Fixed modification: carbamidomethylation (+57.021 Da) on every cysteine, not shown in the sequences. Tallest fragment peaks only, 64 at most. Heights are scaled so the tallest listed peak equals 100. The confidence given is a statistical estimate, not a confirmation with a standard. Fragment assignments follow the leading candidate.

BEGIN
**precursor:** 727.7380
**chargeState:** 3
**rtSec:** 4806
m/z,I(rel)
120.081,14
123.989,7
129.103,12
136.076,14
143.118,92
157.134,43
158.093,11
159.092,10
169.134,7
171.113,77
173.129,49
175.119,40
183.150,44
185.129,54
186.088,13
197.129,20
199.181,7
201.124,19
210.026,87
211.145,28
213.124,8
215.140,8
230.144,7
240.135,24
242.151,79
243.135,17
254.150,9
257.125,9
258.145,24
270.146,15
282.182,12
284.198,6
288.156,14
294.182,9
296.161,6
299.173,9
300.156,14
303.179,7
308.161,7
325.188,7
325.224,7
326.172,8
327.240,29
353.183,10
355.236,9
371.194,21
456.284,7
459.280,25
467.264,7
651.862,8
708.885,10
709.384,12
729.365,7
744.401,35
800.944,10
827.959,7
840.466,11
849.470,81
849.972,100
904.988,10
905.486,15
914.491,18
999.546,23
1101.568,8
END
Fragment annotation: 175.119 y1, 459.280 y3, 230.144 y3 2+, 651.862 y12 2+, 708.885 y13 2+, 744.401 y14 2+, 800.944 y15 2+, 849.470 y16 2+, 185.129 b2, 242.151 b3, 355.236 b4, 158.093 y1-NH3, 729.365 y6-NH3, 1101.568 y10-NH3, 840.466 y16-H2O 2+, 904.988 y17-H2O 2+, 905.486 y17-NH3 2+, 157.134 a2, 327.240 a4, 257.125 internal ANA, 282.182 internal PIA, 299.173 internal IAN, 300.156 internal GLE, 371.194 internal AGLE, 467.264 internal PIANA, 709.384 y13 2+ iso1, 849.972 y16 2+ iso1
Peptide: LAGLEPIANALTGTIATDQRR
Estimated probability: 0.99
Mods: none
Explained intensity: 48%
Bonds covered: 10 of 20
Peptide ends: one end was not made by the enzyme
Order not shown by the fragments: L1-A2, A10-D18, Q19-R20

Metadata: Species of origin: Mycobacterium avium 104. Recorded for this sample: strain: 104 (cyan fluorescent protein plasmid); material: cells (cell pellet lysate); medium: 7H9 with albumin dextrose catalase, glycerol, Tween80, kanamycin; time: mid-log phase. Protease for the digest: trypsin. Instrument of acquisition: Orbitrap Fusion.